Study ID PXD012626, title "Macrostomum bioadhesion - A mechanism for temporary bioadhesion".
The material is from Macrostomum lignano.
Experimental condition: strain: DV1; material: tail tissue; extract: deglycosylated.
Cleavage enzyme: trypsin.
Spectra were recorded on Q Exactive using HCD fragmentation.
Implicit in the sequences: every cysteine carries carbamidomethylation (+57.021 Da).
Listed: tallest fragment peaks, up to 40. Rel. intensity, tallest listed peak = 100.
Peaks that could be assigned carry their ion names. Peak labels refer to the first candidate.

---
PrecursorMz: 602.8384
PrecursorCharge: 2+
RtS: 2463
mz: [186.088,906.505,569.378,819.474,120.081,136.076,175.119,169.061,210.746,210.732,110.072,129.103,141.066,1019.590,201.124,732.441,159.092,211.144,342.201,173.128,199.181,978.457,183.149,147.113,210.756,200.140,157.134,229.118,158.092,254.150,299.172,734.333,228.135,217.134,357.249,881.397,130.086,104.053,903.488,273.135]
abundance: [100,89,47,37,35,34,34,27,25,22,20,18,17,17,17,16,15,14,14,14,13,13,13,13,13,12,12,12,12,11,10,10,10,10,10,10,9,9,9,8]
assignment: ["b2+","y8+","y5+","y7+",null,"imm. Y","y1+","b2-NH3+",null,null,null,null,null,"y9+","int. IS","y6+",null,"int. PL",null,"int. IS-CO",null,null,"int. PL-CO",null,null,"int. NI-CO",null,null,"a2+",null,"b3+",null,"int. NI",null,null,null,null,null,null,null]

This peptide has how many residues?
11 residues long.

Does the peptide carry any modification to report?
No reportable modification.

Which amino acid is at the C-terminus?
Residue: arginine (R).

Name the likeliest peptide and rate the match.
#1 ANISSYPLLAR: 99%

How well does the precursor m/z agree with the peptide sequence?
We calculate m/z 602.8379, so the error is +0.9 ppm.

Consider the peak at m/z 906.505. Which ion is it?
The ion y8+ accounts for m/z 906.505: the last 8 residues (SSYPLLAR), charge 1+.